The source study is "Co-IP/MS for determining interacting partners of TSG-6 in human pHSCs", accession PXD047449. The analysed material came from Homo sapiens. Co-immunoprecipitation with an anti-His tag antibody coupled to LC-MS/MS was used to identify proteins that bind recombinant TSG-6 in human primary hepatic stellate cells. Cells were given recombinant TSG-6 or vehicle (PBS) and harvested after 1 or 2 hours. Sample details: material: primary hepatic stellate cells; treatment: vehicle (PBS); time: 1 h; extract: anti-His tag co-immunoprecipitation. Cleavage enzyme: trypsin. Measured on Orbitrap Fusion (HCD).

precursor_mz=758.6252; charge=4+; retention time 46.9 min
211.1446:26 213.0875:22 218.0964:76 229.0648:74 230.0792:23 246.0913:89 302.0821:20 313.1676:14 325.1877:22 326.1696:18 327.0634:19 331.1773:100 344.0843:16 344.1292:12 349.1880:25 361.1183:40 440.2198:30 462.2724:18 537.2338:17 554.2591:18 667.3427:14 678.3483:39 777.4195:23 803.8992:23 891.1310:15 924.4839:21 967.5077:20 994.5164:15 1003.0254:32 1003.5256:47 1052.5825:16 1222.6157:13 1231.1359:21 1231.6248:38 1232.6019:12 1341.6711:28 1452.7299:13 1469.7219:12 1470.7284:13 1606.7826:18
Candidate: NMDPLNDNIATLLHQSSDKFVSELW[Oxidation]K (prob. 75%)
Neutral mass: 3030.472 Da
Fragment ions:
211.1446 26 internal-PL
213.0875 22 internal-DP
218.0964 76 a2
229.0648 74 b2-NH3
230.0792 23 internal-ND
246.0913 89 b2
302.0821 20 ?
313.1676 14 ?
325.1877 22 internal-PLN
326.1696 18 internal-DPL
327.0634 19 ?
331.1773 100 y2-H2O
344.0843 16 ?
344.1292 12 internal-MDP
349.1880 25 y2
361.1183 40 b3
440.2198 30 ?
462.2724 18 y3
537.2338 17 ?
554.2591 18 internal-PLNDN
667.3427 14 internal-PLNDNI
678.3483 39 y5
777.4195 23 y6
803.8992 23 y13 2+
891.1310 15 y23 3+
924.4839 21 y7
967.5077 20 y16 2+
994.5164 15 y17-NH3 2+
1003.0254 32 y17 2+
1003.5256 47 y17 2+ isotope
1052.5825 16 y8
1222.6157 13 y21-NH3 2+
1231.1359 21 y21 2+
1231.6248 38 ?
1232.6019 12 ?
1341.6711 28 y11
1452.7299 13 ?
1469.7219 12 y12
1470.7284 13 y12 isotope
1606.7826 18 y13